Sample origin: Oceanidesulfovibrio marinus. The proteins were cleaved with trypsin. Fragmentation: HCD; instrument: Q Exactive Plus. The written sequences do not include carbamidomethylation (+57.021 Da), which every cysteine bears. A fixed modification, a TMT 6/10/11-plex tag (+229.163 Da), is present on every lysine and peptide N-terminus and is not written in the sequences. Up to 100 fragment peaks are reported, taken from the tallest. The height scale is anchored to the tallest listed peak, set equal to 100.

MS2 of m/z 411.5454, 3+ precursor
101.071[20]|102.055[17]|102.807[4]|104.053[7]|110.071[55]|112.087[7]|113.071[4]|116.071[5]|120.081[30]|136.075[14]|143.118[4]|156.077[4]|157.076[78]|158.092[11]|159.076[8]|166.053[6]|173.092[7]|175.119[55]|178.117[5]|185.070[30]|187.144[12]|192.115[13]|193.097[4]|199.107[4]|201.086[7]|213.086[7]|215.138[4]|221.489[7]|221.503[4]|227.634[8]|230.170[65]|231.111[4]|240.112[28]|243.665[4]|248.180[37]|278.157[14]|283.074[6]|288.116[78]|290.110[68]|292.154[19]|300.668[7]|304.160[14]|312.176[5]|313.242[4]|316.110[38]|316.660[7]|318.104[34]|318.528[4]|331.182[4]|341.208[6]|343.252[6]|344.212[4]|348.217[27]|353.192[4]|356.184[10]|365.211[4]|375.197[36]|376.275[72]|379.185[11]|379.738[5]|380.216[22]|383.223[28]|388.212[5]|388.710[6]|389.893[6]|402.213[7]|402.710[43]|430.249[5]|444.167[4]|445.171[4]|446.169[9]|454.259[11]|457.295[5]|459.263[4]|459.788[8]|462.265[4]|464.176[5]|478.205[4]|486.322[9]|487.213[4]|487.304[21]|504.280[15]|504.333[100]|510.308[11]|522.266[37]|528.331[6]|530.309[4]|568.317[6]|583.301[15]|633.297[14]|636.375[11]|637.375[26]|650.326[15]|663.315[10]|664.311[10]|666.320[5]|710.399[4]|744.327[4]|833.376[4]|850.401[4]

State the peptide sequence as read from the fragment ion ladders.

Charge 3+ and m/z 411.5454 put the neutral mass of the precursor at 1231.614 Da.

The y ladder begins at 19.018 (water plus a proton) and is read from the C-terminus:
y1 175.119: +156.101 = R
y2 304.160: +129.041 = E
y3 375.197: +71.037 = A
y4 522.266: +147.069 = F
y5 650.326: +128.060 = Q
y7 850.401: +200.075 = a gap that could be A + E
Mass difference, last y ion to MH+: 382.22 = H(+15.99) with the terminal +229.16

b ladder (N-terminus first), start = proton (1.007):
b1 383.223: +382.216 = H(+15.99) with the terminal +229.16
b2 454.259: +71.036 = A
b3 583.301: +129.042 = E

The assignment is H[Oxidation]AEQFAER, and calculation gives its mass as 1231.615 Da.

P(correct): 90%
Annotated peaks: 230.170 whole tag; 110.071 immonium H; 175.119 y1+; 522.266 y4+; 375.197 y3+; 120.081 immonium F; 383.223 b1+; 101.071 immonium Q; 292.154 b3++; 102.055 immonium E; 583.301 b3+; 650.326 y5+; 633.297 y5-NH3+; 304.160 y2+; 192.115 b1++; 454.259 b2+; 158.092 y1-NH3+; 356.184 b4++; 227.634 b2++; 112.087 immonium R-NH3; 316.660 y5-H2O++; 850.401 y7+; 833.376 y7-NH3+